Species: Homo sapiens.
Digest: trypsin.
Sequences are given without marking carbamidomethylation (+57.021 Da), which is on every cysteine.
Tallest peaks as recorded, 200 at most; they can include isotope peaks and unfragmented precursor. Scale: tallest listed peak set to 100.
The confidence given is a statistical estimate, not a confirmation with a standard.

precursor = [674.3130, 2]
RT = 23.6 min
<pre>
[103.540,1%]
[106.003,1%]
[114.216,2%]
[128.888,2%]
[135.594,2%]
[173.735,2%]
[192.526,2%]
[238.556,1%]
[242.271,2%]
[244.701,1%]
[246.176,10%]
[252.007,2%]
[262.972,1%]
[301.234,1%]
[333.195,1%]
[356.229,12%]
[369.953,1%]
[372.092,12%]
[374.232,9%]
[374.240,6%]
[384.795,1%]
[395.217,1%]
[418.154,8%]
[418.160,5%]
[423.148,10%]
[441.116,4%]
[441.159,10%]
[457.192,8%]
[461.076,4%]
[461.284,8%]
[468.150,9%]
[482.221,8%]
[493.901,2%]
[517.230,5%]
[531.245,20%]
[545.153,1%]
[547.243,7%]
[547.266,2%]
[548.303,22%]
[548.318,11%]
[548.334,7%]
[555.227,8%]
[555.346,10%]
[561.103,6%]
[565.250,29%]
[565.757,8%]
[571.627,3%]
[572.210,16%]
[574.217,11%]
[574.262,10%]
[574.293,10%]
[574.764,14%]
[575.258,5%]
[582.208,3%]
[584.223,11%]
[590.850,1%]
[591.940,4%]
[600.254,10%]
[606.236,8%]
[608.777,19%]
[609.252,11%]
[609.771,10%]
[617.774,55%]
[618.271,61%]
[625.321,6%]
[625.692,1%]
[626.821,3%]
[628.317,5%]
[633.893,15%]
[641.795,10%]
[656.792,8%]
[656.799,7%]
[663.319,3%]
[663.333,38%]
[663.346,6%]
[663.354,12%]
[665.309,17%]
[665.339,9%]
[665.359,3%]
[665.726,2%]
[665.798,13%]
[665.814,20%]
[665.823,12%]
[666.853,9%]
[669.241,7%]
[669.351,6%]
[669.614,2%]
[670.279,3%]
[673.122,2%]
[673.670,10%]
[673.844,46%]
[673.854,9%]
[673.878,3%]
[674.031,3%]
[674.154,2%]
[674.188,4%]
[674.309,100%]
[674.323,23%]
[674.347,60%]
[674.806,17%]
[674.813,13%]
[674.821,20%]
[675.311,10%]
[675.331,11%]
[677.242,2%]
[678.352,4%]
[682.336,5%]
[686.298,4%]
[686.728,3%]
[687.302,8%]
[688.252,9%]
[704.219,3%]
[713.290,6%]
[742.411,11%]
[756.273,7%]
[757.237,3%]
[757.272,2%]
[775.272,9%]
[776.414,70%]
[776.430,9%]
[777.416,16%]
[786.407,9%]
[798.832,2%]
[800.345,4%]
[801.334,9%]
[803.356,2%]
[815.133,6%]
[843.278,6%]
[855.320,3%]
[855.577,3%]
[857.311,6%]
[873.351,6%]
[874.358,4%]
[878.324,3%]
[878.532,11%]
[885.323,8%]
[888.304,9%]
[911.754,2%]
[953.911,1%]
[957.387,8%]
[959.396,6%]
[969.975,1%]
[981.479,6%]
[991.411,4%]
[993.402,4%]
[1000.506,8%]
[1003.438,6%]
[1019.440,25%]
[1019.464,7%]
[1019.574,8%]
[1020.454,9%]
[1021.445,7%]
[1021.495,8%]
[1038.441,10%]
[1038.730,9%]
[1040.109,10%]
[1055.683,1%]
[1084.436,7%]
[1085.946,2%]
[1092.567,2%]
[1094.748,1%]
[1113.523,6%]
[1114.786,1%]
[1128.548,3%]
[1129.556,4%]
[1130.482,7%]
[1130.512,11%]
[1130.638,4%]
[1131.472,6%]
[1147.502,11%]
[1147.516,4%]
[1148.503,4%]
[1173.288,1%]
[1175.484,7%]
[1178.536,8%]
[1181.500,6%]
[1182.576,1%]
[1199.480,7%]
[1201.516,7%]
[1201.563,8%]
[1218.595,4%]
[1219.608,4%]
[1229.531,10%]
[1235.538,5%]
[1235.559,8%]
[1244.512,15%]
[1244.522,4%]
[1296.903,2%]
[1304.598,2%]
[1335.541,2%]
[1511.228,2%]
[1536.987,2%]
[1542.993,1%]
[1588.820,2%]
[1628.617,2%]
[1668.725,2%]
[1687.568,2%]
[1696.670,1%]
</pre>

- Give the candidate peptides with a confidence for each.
  1) LSQY[Phospho]LDSSQVK	high

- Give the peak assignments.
  246.18  y2 +VK
374.24  y3 +Q
548.30  y5 +SS
663.33  y6 +D
776.41  y7 +L
1019.44  y8 +Y[Phospho]
1147.50  y9 +Q
574.26  y9²⁺
617.77  y10²⁺ +S
572.21  b4
1201.52  b10
356.23  y3-H2O
1130.48  y9-NH3
565.25  y9-H2O²⁺
609.25  y10-NH3²⁺
1084.44  b9-H2O
625.32  p-H3PO4²⁺
665.31  p-H2O²⁺
665.80  p-NH3²⁺
674.31  p²⁺
418.15  internal DSSQ
565.76  y9-H2O²⁺+i
574.76  y9²⁺+i
618.27  y10²⁺+i
674.81  p²⁺+i
675.31  p²⁺+2i
777.42  y7+i
1148.50  y9+i

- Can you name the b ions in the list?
  b4 and b10.

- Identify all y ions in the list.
  y2, y3, y5, y6, y7, y8, y9 and y10.